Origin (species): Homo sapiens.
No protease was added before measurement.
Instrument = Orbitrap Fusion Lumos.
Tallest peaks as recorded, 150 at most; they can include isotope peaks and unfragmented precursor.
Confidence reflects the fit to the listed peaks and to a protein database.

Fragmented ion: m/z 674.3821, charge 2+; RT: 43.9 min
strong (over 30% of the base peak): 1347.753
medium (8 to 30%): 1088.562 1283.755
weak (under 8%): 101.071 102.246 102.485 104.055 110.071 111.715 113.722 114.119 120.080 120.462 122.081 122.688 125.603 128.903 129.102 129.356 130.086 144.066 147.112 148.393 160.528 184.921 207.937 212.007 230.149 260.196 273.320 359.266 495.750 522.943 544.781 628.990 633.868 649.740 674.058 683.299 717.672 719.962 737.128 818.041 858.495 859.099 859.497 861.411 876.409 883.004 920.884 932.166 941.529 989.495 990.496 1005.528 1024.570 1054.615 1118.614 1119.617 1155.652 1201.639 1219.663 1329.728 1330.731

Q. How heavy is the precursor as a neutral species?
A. 1346.750 Da, obtained as 2 × (m/z − 1.00728).

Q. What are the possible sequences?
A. KTIM[+15.9949]EEQLVLK - 0.99

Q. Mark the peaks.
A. 147.112 is y1, 260.196 is y2, 359.266 is y3, 858.495 is y7, 1005.528 is y8, 1118.614 is y9, 1219.663 is y10, 230.149 is b2, 876.409 is b7, 989.495 is b8, 1088.562 is b9, 544.781 is b9²⁺, 1201.639 is b10, 129.102 is y1-H2O, 130.086 is y1-NH3, 941.529 is y8-CH4SO, 1054.615 is y9-CH4SO, 1155.652 is y10-CH4SO, 1024.570 is b9-CH4SO, 1347.753 is parent, 101.071 is imm Q, 859.497 is y7 M+1, 990.496 is b8 M+1, 1119.617 is y9 M+1

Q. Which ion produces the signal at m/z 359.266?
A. m/z 359.266 represents y3, namely the last 3 residues (VLK), charge 1+.

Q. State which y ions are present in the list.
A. y1, y2, y3, y7, y8, y9 and y10.